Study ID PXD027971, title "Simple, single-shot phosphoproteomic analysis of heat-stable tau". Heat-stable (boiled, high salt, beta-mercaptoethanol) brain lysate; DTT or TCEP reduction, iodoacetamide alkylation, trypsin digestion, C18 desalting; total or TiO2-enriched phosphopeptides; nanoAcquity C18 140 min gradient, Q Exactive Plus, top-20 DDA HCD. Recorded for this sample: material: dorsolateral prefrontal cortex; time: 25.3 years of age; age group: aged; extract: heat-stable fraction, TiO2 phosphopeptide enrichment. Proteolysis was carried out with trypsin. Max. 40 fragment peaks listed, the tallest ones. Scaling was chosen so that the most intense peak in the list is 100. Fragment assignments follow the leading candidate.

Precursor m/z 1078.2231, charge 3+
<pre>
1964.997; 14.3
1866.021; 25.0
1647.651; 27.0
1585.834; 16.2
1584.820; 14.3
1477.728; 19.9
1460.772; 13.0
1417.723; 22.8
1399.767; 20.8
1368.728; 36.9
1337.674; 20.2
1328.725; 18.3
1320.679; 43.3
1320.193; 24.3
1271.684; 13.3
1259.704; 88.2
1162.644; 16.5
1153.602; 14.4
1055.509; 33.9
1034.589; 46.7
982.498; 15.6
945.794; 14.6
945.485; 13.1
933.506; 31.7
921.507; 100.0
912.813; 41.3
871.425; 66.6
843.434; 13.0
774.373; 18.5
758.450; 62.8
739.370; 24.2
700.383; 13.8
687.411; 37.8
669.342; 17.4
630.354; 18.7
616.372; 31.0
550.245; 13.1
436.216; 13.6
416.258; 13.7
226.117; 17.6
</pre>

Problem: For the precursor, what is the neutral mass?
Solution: It comes to 3231.647 Da, via (m/z − 1.00728) × 3.

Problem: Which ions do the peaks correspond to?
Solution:
* 921.507 = y8
* 1259.704 = y11
* 758.450 = y7
* 1034.589 = y9
* 687.411 = y6
* 1368.728 = y26-H3PO4++
* 933.506 = y18-H3PO4++
* 616.372 = y5
* 1866.021 = y18-H3PO4
* 1320.193 = y25-H3PO4++
* 1399.767 = y13-H3PO4
* 630.354 = y11++
* 1328.725 = y12-H3PO4
* 226.117 = int(PQ)
* 1162.644 = y10
* 982.498 = y18++
* 700.383 = y13-H3PO4++
* 416.258 = y3
* 550.245 = int(PPPEE)
* 1460.772 = y28-H3PO4++

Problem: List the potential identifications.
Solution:
1. TLPSPPPEEAHLPLAGQAS(ph)PQLYAASLLQR: very strong, 99%

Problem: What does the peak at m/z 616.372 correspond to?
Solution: It is y5 at m/z 616.372: the last 5 residues (SLLQR), charge 1+.

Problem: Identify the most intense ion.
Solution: Peak at m/z 921.507, assigned y8: the last 8 residues (YAASLLQR), charge 1+.

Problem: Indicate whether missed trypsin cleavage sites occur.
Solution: No.